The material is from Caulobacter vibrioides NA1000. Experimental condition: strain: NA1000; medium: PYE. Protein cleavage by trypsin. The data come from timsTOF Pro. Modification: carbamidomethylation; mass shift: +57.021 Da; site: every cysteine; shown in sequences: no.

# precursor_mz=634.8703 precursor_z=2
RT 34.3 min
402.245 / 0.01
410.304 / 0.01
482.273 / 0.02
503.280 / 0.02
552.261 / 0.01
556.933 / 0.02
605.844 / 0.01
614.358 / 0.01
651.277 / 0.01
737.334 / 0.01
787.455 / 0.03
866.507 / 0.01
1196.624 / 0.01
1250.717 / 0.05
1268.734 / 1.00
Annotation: [(1268.734, "precursor"), (787.455, "y7"), (482.273, "b4")]
Putative IDs: {"RPLDEALVSLR": "toss-up, 60%"}